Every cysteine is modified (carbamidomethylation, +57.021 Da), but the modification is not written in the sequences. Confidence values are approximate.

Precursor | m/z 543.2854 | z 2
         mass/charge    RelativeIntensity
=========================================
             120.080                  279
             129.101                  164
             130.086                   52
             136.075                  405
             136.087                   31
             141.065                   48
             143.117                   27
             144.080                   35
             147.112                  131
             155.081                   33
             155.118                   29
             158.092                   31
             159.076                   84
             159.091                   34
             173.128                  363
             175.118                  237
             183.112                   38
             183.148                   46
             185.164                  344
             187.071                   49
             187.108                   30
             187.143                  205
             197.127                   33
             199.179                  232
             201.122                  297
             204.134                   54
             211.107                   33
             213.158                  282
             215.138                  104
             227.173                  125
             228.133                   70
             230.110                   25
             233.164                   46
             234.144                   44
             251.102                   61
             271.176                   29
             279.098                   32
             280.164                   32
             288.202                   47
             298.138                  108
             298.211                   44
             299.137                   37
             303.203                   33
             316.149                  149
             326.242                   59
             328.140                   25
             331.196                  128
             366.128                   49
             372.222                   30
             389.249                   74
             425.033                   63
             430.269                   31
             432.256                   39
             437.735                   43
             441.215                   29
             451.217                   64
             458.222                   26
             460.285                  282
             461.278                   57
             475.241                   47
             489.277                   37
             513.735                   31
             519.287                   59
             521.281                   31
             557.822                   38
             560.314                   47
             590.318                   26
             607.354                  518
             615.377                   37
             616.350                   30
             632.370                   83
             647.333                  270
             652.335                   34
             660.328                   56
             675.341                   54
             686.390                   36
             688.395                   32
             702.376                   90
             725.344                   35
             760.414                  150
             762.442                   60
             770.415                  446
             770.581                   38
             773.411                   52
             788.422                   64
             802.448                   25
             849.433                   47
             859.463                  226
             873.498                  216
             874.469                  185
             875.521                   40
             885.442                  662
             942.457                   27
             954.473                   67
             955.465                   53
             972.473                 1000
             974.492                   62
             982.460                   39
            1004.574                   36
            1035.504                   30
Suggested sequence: ISDYFATIR
Confidence: 99%
Other possibilities: none close
Mods: none
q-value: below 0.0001
Precursor neutral mass: 1084.556 Da
Order not fixed by the main ion series: none
What each peak is:
  120.080 Imm-F
  136.075 Imm-Y
  158.092 y1-NH3
  173.128 a2
  175.118 y1
  183.112 b2-H2O
  187.143 int TI-CO
  197.127 int TI-H2O
  201.122 b2
  215.138 int TI
  251.102 int DY-CO
  271.176 y2-NH3
  279.098 int DY
  288.202 y2
  298.138 b3-H2O
  316.149 b3
  366.128 int SDY
  372.222 y3-NH3
  389.249 y3
  460.285 y4
  607.354 y5
  770.415 y6
  885.442 y7
  972.473 y8

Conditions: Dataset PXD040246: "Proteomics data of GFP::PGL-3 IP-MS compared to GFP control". The biological source of the sample is Caenorhabditis elegans. Recorded for this sample: material: embryos; treatment: heat stress (26 °C); extract: GFP-Trap immunoprecipitation. Peptides were produced with trypsin as the protease. Fragment spectra were generated by HCD and measured on Orbitrap Exploris 480.